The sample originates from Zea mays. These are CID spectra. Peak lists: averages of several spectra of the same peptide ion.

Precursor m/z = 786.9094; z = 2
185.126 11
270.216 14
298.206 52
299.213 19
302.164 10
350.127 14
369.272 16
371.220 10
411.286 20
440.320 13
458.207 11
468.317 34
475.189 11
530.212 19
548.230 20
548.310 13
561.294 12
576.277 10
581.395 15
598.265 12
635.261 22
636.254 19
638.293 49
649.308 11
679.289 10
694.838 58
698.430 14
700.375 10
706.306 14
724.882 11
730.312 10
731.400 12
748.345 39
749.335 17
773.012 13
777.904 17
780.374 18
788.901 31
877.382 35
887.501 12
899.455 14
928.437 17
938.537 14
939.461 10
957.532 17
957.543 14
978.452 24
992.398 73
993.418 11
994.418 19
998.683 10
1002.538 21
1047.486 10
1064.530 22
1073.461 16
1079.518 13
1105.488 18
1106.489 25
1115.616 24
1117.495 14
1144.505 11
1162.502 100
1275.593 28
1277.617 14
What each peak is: b2 = 185.126; a3 = 270.216; b3 = 298.206; b3 13C = 299.213; b4 = 411.286; a5 = 440.320; b5 = 468.317; y4-H2O = 530.212; y4 = 548.230; b6 = 581.395; y5 = 635.261; y11++ = 638.293; y12++ = 694.838; y6-H2O = 730.312; y6 = 748.345; precursor-H2O++ = 777.904; y7 = 877.382; b9 = 938.537; y8 = 992.398; y8 13C = 993.418; y9 = 1105.488; y10-H2O = 1144.505; y10 = 1162.502; y11 = 1275.593
Leading candidate: IAILGLDELSEEDR, probability 0.99
Modifications: none
Formula: C67H113N17O26
Matched intensity: 54%
Backbone bonds with an ion: 9 of 13
From protein: ATP synthase subunit beta, chloroplastic (atpB, P00827)
Protein positions: 405-418
Protein's organism: Zea mays